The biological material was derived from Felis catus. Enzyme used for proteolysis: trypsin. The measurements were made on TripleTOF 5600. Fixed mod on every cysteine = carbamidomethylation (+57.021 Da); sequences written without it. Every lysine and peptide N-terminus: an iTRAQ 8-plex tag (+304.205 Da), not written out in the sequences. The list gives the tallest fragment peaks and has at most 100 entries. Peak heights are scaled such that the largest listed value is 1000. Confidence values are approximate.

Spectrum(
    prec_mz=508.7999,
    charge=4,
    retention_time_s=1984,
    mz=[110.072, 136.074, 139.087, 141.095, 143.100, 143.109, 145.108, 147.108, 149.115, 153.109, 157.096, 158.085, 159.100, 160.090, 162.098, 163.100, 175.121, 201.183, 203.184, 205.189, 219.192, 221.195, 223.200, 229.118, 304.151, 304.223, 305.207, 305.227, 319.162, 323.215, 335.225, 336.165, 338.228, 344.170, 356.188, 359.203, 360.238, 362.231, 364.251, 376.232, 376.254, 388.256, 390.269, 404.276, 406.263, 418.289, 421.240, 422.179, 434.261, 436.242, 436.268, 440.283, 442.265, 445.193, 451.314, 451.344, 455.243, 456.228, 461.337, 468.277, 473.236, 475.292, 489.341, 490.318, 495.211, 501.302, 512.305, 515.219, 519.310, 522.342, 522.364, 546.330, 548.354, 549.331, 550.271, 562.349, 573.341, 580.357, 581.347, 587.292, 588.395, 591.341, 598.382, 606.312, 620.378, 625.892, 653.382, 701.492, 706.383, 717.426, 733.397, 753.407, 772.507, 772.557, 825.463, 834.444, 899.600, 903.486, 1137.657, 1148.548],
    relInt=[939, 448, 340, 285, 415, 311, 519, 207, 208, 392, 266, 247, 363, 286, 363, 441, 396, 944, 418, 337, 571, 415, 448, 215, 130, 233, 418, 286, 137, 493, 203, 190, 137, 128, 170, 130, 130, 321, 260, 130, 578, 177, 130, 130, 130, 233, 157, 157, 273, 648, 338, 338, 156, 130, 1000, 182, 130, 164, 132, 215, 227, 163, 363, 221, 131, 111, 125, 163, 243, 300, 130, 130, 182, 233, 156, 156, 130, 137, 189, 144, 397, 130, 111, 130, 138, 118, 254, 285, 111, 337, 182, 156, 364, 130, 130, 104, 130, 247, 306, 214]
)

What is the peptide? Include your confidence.
1) ALVIAHNNIEMAK 0.98

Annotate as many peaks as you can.
y1 = 451.31; y2 = 522.36; b1 = 376.25; b2 = 489.34; b3 = 588.40; b4 = 701.49; b8 = 1137.66; b9++ = 625.89; a2 = 461.34; H immonium = 110.07

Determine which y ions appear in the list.
y1 and y2.

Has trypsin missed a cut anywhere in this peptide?
Zero.